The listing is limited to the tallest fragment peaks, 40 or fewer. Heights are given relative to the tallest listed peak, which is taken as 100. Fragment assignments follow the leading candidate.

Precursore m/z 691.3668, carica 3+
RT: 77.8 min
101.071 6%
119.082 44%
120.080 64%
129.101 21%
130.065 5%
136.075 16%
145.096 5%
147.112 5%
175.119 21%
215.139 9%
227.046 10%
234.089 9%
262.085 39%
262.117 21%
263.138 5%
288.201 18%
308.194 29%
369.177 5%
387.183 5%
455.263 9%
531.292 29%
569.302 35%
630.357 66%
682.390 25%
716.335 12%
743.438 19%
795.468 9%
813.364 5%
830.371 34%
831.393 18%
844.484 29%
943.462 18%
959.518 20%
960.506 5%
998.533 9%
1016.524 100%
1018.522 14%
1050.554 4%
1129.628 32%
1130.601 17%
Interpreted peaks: 175.119 is y1 +R, 288.201 is y2 +L, 531.292 is y4 +NE, 630.357 is y5 +V, 743.438 is y6 +I, 844.484 is y7 +T, 959.518 is y8 +D, 1016.524 is y9 +G, 1129.628 is y10 +I, 262.085 is b2 +TC[Carbamidomethyl], 716.335 is b6, 830.371 is b7 +N, 943.462 is b8 +I, 998.533 is y9-H2O, 813.364 is b7-NH3, 234.089 is a2, 215.139 is int(TI), 262.117 is int(FN), 308.194 is int(PPI), 387.183 is int(IGDT), 455.263 is int(PPIF), 569.302 is int(PPIFN), 682.390 is int(PPIFNI), 120.080 is imm(F)
Call: TC[Carbamidomethyl]PPIFNIIGDTIVNELR
Estimated confidence: 99%
Also possible: nothing close
PTMs: carbamidomethylation on C2 | Monoisotopic mass: 2071.0772 Da | Error: +0.7 ppm | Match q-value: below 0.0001

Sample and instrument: The sample originates from Arabidopsis thaliana. The study asks how heat stress changes the nuclear proteome of Arabidopsis seedlings. Nuclei were isolated from 15-day-old Col-0 seedlings at 22 °C, after 37 °C for 4 h or 24 h, and after 24 h recovery at 22 °C, with three biological replicates each, and analysed by label-free quantification. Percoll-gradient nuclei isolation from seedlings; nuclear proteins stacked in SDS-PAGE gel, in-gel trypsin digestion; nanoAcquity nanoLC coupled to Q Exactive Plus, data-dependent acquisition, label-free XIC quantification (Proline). The sample: strain: Col-0; material: seedling nuclei; time: 15-day-old seedlings; medium: MS medium with 1% sucrose; extract: nuclear protein extract. The protease here was trypsin. MS used: Q Exactive Plus.